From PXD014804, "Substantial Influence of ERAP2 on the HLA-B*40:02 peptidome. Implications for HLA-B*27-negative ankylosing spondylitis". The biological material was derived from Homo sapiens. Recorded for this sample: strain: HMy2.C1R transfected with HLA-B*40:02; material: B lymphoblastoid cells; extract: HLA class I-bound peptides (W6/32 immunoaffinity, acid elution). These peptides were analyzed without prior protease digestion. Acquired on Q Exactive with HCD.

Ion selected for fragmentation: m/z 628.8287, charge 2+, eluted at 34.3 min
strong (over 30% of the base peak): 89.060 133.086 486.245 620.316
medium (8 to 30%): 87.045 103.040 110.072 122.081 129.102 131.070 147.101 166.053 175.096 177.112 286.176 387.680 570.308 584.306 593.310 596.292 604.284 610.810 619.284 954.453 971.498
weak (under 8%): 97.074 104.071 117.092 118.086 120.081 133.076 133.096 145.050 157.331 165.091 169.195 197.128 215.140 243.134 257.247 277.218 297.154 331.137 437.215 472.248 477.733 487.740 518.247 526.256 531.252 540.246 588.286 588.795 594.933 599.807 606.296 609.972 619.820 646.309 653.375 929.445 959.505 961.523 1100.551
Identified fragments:
  120.081 imm. F
  286.176 y3
  477.733 b8-NH3++
  486.245 b8++
  526.256 b9-NH3++
  584.306 b10++
  604.284 b5
  619.820 parent-H2O++
  620.316 parent-NH3++
  653.375 y6
  954.453 b8-NH3
  1100.551 y10
Likeliest peptide: REFGNPNRPVA
Certainty: highly likely, 90%
Lower-ranked matches: none in contention
Chemical formula: C54H85N19O16
Theoretical neutral mass: 1255.6422 Da
Share of listed intensity explained: 23%
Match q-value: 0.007
From protein: 18S rRNA aminocarboxypropyltransferase (TSR3, Q9UJK0)
Organism: Homo sapiens
Measured neutral mass: 1255.643 Da